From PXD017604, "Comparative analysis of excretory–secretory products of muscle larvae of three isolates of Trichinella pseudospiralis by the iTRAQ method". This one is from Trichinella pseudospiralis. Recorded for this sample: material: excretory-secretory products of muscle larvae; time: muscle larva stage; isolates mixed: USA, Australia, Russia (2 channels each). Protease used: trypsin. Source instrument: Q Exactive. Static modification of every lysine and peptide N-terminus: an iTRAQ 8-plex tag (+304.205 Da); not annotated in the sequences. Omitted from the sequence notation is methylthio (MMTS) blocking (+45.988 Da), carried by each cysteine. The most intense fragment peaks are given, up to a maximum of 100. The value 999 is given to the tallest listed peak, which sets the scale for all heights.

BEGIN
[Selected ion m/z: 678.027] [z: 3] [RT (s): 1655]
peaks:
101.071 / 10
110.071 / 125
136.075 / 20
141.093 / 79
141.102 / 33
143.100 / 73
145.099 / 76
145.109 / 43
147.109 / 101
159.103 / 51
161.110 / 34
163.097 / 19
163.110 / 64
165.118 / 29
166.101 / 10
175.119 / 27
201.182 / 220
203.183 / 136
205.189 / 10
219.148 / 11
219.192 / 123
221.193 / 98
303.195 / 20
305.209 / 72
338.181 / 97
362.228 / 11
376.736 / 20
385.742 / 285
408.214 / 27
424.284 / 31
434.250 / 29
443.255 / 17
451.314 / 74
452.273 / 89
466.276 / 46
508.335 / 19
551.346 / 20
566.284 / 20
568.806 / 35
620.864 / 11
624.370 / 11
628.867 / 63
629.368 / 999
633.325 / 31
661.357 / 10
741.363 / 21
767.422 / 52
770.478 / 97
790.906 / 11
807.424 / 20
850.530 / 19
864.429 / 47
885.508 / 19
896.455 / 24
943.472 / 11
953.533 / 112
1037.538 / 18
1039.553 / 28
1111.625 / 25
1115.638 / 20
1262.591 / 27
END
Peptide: FVTDEHNN[+0.9840]YRK (99%)
Chemical formula: C76[13C]14H138N24[15N]2O27 | Bonds covered: 7 of 10 | Precursor neutral mass: 2031.059 Da
Peak assignments: [(110.07, "immonium H"), (136.08, "immonium Y"), (305.21, "whole tag"), (385.74, "y3++"), (424.28, "a1"), (443.26, "y4++"), (451.31, "y1"), (452.27, "b1"), (551.35, "b2"), (568.81, "y6++"), (633.33, "y7++"), (741.36, "y9++"), (767.42, "b4"), (770.48, "y3"), (790.91, "y10++"), (885.51, "y4"), (896.46, "b5"), (1262.59, "b8")]